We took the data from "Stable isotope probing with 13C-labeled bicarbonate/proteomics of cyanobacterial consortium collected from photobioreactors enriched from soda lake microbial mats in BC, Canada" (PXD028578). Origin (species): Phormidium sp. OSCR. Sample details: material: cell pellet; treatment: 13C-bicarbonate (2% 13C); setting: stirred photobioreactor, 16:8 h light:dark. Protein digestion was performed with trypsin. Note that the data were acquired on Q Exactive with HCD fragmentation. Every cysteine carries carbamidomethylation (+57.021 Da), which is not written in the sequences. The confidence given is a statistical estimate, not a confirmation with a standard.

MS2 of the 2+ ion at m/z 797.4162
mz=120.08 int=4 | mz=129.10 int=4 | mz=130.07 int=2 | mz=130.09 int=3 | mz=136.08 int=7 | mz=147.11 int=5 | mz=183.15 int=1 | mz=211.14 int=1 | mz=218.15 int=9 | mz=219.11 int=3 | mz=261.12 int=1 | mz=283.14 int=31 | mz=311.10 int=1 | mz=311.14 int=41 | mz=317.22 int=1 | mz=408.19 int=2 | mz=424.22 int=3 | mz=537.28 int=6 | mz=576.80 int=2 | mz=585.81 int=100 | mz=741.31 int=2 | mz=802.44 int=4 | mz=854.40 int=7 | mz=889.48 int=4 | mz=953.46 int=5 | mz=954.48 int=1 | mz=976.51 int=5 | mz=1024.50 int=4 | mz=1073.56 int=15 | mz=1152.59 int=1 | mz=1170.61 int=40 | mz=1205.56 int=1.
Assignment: YFIPPSSGGSGGGIVAK
Match probability: 99%
Modifications: none
Formula: C73H112N18O22
Calculated mass: 1592.8199 Da
Matched intensity: 91%
Bonds covered: 9 of 16
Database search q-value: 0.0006
Neutral mass: 1592.818 Da
Residues the ladder does not order: Y1-F2, G8-I14
Peak labels: 120.08 immonium F; 129.10 y1-18; 130.09 y1-17; 136.08 immonium Y; 147.11 y1; 183.15 int. IP-28; 211.14 int. IP; 218.15 y2; 283.14 a2; 311.14 b2; 317.22 y3; 424.22 b3; 537.28 y13(2+); 576.80 y14-18(2+); 585.81 y14(2+); 802.44 y10; 889.48 y11; 976.51 y12; 1073.56 y13; 1152.59 y14-18; 1170.61 y14